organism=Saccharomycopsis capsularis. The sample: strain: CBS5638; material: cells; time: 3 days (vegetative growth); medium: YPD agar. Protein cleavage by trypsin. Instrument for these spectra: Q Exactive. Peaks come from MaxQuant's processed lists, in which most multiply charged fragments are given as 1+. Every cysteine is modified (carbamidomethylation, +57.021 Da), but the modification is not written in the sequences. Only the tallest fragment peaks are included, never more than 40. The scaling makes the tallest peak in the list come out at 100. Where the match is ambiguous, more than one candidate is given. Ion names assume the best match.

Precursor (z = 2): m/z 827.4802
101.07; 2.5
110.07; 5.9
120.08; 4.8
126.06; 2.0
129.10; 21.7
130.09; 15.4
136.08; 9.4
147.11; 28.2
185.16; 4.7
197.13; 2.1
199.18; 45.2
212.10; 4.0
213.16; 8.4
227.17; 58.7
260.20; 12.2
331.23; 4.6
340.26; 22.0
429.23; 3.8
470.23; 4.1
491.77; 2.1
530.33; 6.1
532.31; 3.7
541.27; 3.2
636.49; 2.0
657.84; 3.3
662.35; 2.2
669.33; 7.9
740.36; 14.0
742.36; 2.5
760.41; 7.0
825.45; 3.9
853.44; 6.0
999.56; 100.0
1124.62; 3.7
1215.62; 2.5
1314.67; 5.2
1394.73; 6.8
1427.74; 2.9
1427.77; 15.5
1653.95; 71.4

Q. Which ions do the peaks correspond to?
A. 147.11 = y(1) +K | 260.20 = y(2) +I | 331.23 = y(3) +A | 530.33 = y(5) +AQ | 999.56 = y(9) | 1215.62 = y(11) +TD | 657.84 = y(12)(2+) +V | 1427.77 = y(13) +I | 227.17 = b(2) +LI | 340.26 = b(3) +I | 1124.62 = b(10) | 662.35 = b(12)(2+) +AQ | 129.10 = y(1)-H2O | 130.09 = y(1)-NH3 | 491.77 = y(9)-NH3(2+) | 199.18 = a(2) | 1653.95 = prec | 185.16 = internal IV-CO | 213.16 = internal IV | 429.23 = internal IVTD | 470.23 = internal TDPR | 541.27 = internal PRTDA | 669.33 = internal PRTDAQ | 101.07 = immonium Q

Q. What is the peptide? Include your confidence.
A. {"LIIVTDPRTDAQAIK": "99%"}